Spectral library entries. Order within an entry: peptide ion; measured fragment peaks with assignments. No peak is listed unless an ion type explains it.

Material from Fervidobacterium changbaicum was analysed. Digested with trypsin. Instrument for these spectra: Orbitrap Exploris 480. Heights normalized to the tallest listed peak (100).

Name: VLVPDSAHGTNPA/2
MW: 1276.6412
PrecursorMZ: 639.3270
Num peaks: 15
185.165 56 a2
187.107 37 y2
213.160 100 b2
312.228 4 b3
410.180 4 internal-HGTN
483.714 8 y10^2
508.213 11 internal-PDSAH
565.237 3 internal-PDSAHG
596.275 9 y6
754.350 5 y8
869.377 5 y9
948.419 5 y10-H2O
949.407 6 y10-NH3
966.427 44 y10
1065.488 6 y11
Reliability: very strong, 99%

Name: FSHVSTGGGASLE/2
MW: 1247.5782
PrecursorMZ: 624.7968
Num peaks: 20
120.080 35 F immonium
130.050 16 y1-H2O
148.060 100 y1
173.128 40 internal-SL-CO
201.123 40 internal-SL
261.145 69 y2
324.165 11 internal-SHV
354.157 19 b3-H2O
372.165 68 b3
451.210 15 b10^2
471.233 46 b4
485.724 26 b11-H2O^2
533.260 12 y6
558.265 37 b5
659.319 16 b6
773.351 26 b8
830.370 56 b9
901.415 46 b10
970.436 92 b11-H2O
988.451 57 b11
Reliability: very strong, 99%